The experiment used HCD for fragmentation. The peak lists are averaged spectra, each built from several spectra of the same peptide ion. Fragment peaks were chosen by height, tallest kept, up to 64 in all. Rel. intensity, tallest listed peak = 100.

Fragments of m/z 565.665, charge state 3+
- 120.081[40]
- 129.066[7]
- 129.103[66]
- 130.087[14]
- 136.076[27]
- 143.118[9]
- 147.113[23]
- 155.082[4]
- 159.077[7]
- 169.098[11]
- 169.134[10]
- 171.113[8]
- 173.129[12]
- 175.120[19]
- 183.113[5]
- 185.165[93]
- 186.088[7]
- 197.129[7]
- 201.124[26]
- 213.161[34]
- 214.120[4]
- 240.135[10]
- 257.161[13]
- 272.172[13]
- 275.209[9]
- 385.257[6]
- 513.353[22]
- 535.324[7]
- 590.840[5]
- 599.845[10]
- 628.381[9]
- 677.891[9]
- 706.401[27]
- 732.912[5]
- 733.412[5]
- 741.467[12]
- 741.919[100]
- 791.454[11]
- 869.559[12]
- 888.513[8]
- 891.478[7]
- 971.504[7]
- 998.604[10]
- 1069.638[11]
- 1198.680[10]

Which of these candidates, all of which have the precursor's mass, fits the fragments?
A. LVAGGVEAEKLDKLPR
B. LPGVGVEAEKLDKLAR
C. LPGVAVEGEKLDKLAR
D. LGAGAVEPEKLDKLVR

Final answer: A, LVAGGVEAEKLDKLPR.

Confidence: 0.99
Annotation: 175.120 [y_1], 272.172 [y_2], 385.257 [y_3], 513.353 [y_4], 628.381 [y_5], 741.467 [y_6], 869.559 [y_7], 998.604 [y_8], 1069.638 [y_9], 535.324 [y_9++], 1198.680 [y_10], 599.845 [y_10++], 677.891 [y_12++], 706.401 [y_13++], 741.919 [y_14++], 791.454 [y_15++], 213.161 [b_2], 590.840 [y_10-H2O++], 732.912 [y_14-H2O++], 733.412 [y_14-NH3++], 185.165 [a_2], 129.066 [internal AG], 143.118 [internal VA-CO], 171.113 [internal VA], 186.088 [internal AGG], 214.120 [internal GGV]